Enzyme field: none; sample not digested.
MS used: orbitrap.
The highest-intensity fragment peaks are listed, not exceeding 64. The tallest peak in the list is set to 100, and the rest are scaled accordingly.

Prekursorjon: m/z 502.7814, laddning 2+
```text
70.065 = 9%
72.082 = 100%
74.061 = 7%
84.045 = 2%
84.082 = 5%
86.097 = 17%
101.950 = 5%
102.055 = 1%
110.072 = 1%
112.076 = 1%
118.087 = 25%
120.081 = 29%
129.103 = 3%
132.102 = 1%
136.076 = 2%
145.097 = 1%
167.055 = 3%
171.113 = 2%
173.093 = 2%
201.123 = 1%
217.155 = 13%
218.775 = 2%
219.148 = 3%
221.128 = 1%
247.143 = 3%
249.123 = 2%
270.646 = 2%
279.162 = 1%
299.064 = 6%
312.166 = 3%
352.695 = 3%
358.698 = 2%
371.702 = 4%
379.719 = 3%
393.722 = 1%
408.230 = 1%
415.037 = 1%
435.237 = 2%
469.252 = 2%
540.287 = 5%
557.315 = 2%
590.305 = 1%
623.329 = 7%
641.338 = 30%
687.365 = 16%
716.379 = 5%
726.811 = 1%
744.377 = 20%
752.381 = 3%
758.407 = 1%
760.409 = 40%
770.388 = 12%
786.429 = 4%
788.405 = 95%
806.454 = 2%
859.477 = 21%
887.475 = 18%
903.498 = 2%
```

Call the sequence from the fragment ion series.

Precursor m/z = 502.7814, charge = 2+, neutral mass = 1003.548 Da.

The y series is read from the C-terminus and starts from water plus a proton (19.018):
y1 118.087: +99.069 = V
y2 217.155: +99.068 = V
y(n) 806.454: +589.299 = a stretch of undetermined residues
y(n) 903.498: +97.044 = P
Subtracting the last y ion from MH+: 101.06 = T

b series, read from the N-terminus, beginning at a proton (1.007):
b(n) 469.252: +468.245 = a stretch of undetermined residues
b(n) 540.287: +71.035 = A
b(n) 641.338: +101.051 = T
b(n) 788.405: +147.067 = F
b(n) 887.475: +99.070 = V
Mass difference, last b ion to MH+ minus H2O: 99.07 = V

Between the cleavages of b 469.252 and y 806.454, by the precursor mass: 270.14 = possibly N + R

Reading, N- to C-terminus: TP(270.14 Da)ATFVV (unresolved stretches are given as masses).

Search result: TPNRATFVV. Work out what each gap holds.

270.14 = NR (calculated 270.144)
Calculated mass 1003.545 Da; observed 1003.548 Da.

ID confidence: secure, 99%
Identified fragments: 70.065 [immonium P]; 72.082 [immonium V]; 74.061 [a1]; 118.087 [y1]; 120.081 [immonium F]; 145.097 [internal AT-CO]; 171.113 [a2]; 173.093 [internal AT]; 217.155 [y2]; 219.148 [internal FV-CO]; 221.128 [internal TF-CO]; 247.143 [internal FV]; 249.123 [internal TF]; 270.646 [b5^2]; 312.166 [b6-H2O^2]; 435.237 [b8-H2O^2]; 469.252 [b4]; 540.287 [b5]; 623.329 [b6-H2O]; 641.338 [b6]; 760.409 [a7]; 770.388 [b7-H2O]; 788.405 [b7]; 806.454 [y7]; 859.477 [a8]; 887.475 [b8]; 903.498 [y8]